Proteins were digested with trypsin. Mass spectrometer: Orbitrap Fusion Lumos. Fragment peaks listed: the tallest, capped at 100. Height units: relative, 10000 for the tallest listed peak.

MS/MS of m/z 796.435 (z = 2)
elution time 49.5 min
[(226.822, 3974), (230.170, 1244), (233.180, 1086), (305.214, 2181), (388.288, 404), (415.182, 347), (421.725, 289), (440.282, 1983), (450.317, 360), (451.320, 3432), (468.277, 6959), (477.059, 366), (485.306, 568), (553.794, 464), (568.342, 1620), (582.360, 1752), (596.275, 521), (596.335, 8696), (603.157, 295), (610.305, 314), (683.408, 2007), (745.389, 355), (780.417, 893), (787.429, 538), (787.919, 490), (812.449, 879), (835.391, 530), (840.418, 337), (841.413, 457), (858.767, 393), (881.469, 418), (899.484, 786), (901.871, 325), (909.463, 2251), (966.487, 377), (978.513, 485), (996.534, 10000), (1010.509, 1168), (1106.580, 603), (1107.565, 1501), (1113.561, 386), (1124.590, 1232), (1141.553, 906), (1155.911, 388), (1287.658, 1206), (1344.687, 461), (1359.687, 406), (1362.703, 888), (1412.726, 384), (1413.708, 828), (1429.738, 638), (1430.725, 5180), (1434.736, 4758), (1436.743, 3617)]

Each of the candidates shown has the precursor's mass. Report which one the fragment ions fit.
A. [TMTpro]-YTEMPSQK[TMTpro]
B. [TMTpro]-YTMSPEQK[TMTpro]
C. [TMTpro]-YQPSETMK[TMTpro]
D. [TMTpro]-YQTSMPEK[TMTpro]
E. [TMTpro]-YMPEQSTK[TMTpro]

C, i.e. [TMTpro]-YQPSETMK[TMTpro]. Matches among the b and y ions: 4 for A, 4 for B, 13 for C, 6 for D and 4 for E.

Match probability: 99%
Peaks accounted for: 305.21 (cleaved tag), 415.18 (PSET internal), 440.28 (a_1), 451.32 (y_1), 468.28 (b_1), 553.79 (y_7-H2O(2+)), 568.34 (a_2), 582.36 (y_2), 596.34 (b_2), 683.41 (y_3), 780.42 (b_4), 787.43 (prec-H2O(2+)), 787.92 (prec-NH3(2+)), 812.45 (y_4), 881.47 (y_5-H2O), 899.48 (y_5), 909.46 (b_5), 996.53 (y_6), 1010.51 (b_6), 1106.58 (y_7-H2O), 1107.57 (y_7-NH3), 1113.56 (a_7), 1124.59 (y_7), 1141.55 (b_7)